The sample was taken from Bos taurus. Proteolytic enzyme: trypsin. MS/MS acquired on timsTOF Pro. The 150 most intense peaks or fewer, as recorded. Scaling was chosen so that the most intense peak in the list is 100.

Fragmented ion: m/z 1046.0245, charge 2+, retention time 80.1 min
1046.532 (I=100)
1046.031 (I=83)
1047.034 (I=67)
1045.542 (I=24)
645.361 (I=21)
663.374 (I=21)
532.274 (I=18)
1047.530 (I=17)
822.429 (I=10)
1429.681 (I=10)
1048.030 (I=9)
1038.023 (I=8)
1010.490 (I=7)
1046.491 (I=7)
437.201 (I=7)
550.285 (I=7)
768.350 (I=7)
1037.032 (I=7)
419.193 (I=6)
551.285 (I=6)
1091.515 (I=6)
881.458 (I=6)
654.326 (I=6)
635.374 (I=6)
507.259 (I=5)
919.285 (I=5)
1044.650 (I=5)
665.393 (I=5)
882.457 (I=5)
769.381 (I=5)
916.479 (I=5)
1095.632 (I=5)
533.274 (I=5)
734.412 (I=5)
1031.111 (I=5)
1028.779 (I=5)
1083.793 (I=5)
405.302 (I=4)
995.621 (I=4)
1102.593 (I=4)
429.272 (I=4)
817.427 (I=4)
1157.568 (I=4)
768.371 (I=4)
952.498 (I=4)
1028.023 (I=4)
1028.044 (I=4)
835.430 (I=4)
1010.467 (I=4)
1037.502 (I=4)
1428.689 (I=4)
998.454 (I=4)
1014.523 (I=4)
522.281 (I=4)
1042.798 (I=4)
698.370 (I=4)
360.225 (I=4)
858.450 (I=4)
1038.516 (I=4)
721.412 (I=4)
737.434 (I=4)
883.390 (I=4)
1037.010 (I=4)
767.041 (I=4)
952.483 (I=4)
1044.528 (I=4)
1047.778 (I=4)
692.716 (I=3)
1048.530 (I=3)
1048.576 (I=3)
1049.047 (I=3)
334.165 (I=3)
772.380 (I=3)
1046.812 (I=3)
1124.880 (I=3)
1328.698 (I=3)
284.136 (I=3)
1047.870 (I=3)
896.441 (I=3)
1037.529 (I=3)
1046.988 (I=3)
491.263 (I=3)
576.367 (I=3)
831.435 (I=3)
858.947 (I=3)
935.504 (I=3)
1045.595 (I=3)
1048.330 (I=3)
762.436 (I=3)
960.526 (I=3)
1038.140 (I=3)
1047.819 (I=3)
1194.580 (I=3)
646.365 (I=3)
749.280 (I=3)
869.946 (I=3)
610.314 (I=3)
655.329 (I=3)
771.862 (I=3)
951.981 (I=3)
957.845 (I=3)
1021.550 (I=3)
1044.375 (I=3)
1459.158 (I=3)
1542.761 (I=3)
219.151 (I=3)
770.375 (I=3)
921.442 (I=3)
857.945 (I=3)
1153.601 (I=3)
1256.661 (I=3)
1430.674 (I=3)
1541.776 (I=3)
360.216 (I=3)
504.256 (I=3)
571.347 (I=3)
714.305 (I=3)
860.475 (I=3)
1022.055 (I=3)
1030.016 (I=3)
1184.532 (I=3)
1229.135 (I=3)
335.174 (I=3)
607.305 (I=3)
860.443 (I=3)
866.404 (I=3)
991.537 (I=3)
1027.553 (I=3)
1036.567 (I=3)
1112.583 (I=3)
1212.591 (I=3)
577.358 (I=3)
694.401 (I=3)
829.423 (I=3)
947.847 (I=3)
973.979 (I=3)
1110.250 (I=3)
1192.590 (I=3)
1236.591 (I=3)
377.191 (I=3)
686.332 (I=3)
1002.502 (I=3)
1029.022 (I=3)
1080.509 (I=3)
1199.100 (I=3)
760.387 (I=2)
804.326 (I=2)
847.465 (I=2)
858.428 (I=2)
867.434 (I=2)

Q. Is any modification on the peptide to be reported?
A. Yes. To report: oxidation on M15.

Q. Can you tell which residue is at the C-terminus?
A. K = lysine.

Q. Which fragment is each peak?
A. 360.225 is y3+ | 419.193 is b4-H2O+ | 437.201 is b4+ | 507.259 is y4+ | 532.274 is b5-H2O+ | 533.274 is b5-H2O+ isotope | 550.285 is b5+ | 635.374 is a6+ | 645.361 is b6-H2O+ | 646.365 is b6-H2O+ isotope | 654.326 is y5+ | 655.329 is y5+ isotope | 663.374 is b6+ | 686.332 is y11++ | 768.371 is y6+ | 835.430 is b8+ | 869.946 is y15-NH3++ | 881.458 is y7+ | 882.457 is y7+ isotope | 916.479 is b9-H2O+ | 951.981 is y16++ | 952.483 is y16++ isotope | 1010.490 is y8+ | 1037.032 is p-H2O++ | 1037.529 is p-H2O++ isotope | 1038.023 is p-H2O++ 2nd isotope | 1038.516 is p-H2O++ 3rd isotope | 1046.031 is p++ | 1046.532 is p++ isotope | 1047.034 is p++ 2nd isotope | 1047.530 is p++ 3rd isotope | 1157.568 is y9+ | 1192.590 is b11-H2O+ | 1428.689 is y12+ | 1541.776 is y13+

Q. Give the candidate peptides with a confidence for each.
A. TSFTLIGDVFELNFM(+15.99)NVK (near certain)

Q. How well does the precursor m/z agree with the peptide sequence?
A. The deviation from the calculated m/z of 1046.0270 is -2.4 ppm.

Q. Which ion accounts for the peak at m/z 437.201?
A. It is b4+ at m/z 437.201: the first 4 residues (TSFT), charge 1+.

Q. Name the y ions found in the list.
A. y3, y4, y5, y6, y7, y8, y9, y11, y12, y13 and y16.